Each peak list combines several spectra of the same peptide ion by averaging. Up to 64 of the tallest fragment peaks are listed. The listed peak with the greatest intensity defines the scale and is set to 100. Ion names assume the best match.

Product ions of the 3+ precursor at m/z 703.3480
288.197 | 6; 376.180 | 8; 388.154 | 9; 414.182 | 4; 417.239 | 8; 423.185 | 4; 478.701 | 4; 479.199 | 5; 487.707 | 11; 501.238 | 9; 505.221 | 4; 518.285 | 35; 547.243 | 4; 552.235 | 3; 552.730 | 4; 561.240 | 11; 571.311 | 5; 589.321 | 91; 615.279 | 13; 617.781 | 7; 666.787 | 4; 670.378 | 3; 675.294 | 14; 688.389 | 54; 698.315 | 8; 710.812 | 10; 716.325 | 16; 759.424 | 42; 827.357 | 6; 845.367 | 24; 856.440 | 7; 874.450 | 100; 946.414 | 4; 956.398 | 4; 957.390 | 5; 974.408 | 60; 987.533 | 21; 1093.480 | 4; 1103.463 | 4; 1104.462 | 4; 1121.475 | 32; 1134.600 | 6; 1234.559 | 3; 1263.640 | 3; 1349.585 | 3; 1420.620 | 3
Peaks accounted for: y2 (288.197), y3 (417.239), y4 (518.285), y5 (589.321), y6 (688.389), y7 (759.424), y8 (874.450), y9 (987.533), y10 (1134.600), y11 (1263.640), b3 (388.154), b4 (501.238), b5 (615.279), b6 (716.325), b7 (845.367), b7++ (423.185), b8 (974.408), b8++ (487.707), b9 (1121.475), b9++ (561.240), b10 (1234.559), b10++ (617.781), b11 (1349.585), b11++ (675.294), b12 (1420.620), b12++ (710.812), y5-H2O (571.311), y6-H2O (670.378), y8-H2O (856.440), b6-H2O (698.315), b7-H2O (827.357), b7-H2O++ (414.182), b8-H2O (956.398), b8-H2O++ (478.701), b8-NH3++ (479.199), b9-H2O (1103.463), b9-H2O++ (552.235), b9-NH3++ (552.730), b11-NH3++ (666.787), a8 (946.414), a9 (1093.480), internal FID (376.180), internal EFID (505.221), b9-H2O M+1 (1104.462)
Candidate peptides: {"SHYLNTEEFIDAVATELR": "99%"}
Intensity explained: 99%

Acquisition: Sample origin: Zea mays. Fragmentation was done with CID.